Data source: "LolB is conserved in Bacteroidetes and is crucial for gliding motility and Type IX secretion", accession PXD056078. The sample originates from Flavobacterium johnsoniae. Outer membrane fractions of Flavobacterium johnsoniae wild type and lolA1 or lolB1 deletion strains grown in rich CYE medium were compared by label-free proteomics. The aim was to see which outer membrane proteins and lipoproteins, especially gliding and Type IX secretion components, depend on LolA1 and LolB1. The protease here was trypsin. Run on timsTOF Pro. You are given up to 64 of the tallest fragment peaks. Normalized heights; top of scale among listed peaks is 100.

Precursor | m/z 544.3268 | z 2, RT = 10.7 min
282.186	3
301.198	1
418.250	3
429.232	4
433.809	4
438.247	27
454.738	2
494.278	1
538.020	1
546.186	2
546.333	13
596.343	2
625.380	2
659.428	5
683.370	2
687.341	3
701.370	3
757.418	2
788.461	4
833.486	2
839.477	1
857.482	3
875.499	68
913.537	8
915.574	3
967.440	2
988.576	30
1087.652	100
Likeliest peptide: VLSEIKKDR
Assignment confidence: 0.99
Other contenders: none in contention
Modifications: none; Elemental formula: C47H86N14O15; Backbone bonds with an ion: 6 of 8; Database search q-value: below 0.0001
Fragment matches: p (1087.652) | y7 (875.499) | y8 (988.576) | y7++ (438.247) | y4 (546.333) | b8 (913.537) | y5 (659.428) | y6 (788.461) | b4 (429.232) | b3-H2O (282.186) | y7-H2O (857.482)